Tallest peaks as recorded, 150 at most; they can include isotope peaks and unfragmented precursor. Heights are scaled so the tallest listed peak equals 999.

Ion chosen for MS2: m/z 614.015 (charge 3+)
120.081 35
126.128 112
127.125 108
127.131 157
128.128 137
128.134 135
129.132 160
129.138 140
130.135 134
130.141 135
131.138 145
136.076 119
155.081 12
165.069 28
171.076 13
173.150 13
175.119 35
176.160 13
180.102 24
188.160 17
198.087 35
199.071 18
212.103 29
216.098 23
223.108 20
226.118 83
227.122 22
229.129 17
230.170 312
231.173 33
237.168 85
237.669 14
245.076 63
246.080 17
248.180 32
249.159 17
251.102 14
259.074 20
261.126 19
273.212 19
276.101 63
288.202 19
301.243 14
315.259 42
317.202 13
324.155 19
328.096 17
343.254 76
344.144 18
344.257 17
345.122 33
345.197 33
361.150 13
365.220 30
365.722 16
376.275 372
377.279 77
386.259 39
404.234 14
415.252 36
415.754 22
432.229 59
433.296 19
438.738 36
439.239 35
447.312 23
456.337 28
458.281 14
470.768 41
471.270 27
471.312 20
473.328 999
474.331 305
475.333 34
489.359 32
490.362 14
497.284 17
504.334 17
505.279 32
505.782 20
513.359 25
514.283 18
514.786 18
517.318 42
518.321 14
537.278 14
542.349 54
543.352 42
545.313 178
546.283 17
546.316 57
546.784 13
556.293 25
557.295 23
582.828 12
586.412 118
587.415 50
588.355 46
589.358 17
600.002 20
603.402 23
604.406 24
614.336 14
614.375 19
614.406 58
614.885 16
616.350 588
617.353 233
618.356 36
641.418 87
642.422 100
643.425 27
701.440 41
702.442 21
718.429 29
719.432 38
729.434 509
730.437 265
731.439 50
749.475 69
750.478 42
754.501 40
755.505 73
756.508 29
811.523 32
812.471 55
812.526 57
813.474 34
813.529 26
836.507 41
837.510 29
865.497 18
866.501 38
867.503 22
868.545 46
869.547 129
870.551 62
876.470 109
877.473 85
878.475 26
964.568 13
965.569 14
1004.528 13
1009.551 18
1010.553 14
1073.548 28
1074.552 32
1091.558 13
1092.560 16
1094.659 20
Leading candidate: [TMT6plex]-DSLALM[Oxidation]QSYLPK[TMT6plex]
Reliability: 99%
Not ruled out: none
PTMs: a TMT 6/10/11-plex tag on the N-terminus, oxidation on M6 and a TMT 6/10/11-plex tag on K12
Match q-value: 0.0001
Measured neutral mass: 1839.023 Da
Residues whose order the peaks leave open: none
Matched peaks:
reporter ion 126.128
reporter ion 127.125
reporter ion 127.131
reporter ion 128.128
reporter ion 128.134
reporter ion 129.132
reporter ion 129.138
reporter ion 130.135
reporter ion 130.141
reporter ion 131.138
imm(Y) 136.076
internal-QS-H2O 198.087
internal-QS 216.098
internal-SY-CO 223.108
cleaved tag 230.170
cleaved tag isotope 231.173
y2++ 237.168
y2++ isotope 237.669
internal-SY 251.102
internal-LM[Oxidation] 261.126
internal-M[Oxidation]Q 276.101
a1+ 317.202
b1+ 345.197
y1+ 376.275
y1+ isotope 377.279
a2+ 404.234
b2+ 432.229
y2+ 473.328
y2+ isotope 474.331
y2+ 2nd isotope 475.333
a3+ 517.318
a3+ isotope 518.321
b3+ 545.313
b3+ isotope 546.316
y3+ 586.412
y3+ isotope 587.415
a4+ 588.355
a4+ isotope 589.358
b4+ 616.350
b4+ isotope 617.353
b4+ 2nd isotope 618.356
a5+ 701.440
a5+ isotope 702.442
b5+ 729.434
b5+ isotope 730.437
b5+ 2nd isotope 731.439
y4+ 749.475
y4+ isotope 750.478
b6-CH4SO+ 812.471
b6-CH4SO+ isotope 813.474
y5+ 836.507
y5+ isotope 837.510
b6+ 876.470
b6+ isotope 877.473
b6+ 2nd isotope 878.475
y6+ 964.568
y6+ isotope 965.569
b7+ 1004.528
b8-H2O+ 1073.548
b8-H2O+ isotope 1074.552
b8+ 1091.558
b8+ isotope 1092.560

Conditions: The specimen is from Drosophila melanogaster. Conditions of this sample: run type: fraction series; strain: w1118; material: thorax (skeletal muscle), male; mixed conditions: age 1 week and 8 weeks; fraction: 6. The protease used was trypsin. Acquired on Orbitrap Fusion with HCD.